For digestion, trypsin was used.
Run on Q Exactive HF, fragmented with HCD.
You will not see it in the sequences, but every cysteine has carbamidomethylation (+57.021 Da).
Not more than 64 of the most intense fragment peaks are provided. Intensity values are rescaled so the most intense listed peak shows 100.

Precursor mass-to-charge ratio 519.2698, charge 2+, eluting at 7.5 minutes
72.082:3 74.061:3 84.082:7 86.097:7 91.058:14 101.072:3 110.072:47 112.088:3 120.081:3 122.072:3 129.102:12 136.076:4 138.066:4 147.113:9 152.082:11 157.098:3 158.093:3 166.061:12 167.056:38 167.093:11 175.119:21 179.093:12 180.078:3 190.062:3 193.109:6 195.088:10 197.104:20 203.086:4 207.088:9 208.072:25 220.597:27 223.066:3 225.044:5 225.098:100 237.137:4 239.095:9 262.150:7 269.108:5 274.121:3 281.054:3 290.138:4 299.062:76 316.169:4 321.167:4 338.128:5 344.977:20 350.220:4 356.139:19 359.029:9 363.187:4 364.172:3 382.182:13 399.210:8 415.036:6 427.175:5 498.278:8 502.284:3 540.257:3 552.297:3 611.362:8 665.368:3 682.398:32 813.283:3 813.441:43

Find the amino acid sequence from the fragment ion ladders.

Neutral precursor mass: 1036.525 Da, from m/z 519.2698 at charge 2+.

Reading the y ions from the C-terminus, with water plus a proton (19.018) as the start:
y1 175.119: +156.101 = R
y2 262.150: +87.031 = S
y3 399.210: +137.060 = H
y4 498.278: +99.068 = V
y5 611.362: +113.084 = L/I
y6 682.398: +71.036 = A
y7 813.441: +131.043 = M
Intact peptide (MH+) less the final y ion: 224.09 = a gap (could be H + S, in either order)

Reading the b ions from the N-terminus, with a proton (1.007) as the start:
b2 225.098: +224.091 = a gap (could be H + S, in either order)
b3 356.139: +131.041 = M
b4 427.175: +71.036 = A
b5 540.257: +113.082 = L/I

The steps fix <gap 224.091>MALVHSR, where a mass stands for residues that they leave open. L stands for leucine or isoleucine, which have the same mass.

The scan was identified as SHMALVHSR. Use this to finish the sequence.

SH accounts for the 224.091 gap (calc. 224.091).
Total: 1036.524 Da calculated, 1036.525 Da from the precursor.

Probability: 99%
Annotation: immonium V (72.082) | immonium L/I (86.097) | immonium H (110.072) | immonium R-NH3 (112.088) | y1-NH3 (158.093) | y1 (175.119) | a2 (197.104) | MA internal (203.086) | b2-H2O (207.088) | b2 (225.098) | y2 (262.150) | HM internal (269.108) | MAL internal (316.169) | b3-H2O (338.128) | LVH internal (350.220) | b3 (356.139) | y3-NH3 (382.182) | y3 (399.210) | b4 (427.175) | y4 (498.278) | b5 (540.257) | y5 (611.362) | y6-NH3 (665.368) | y6 (682.398) | y7 (813.441)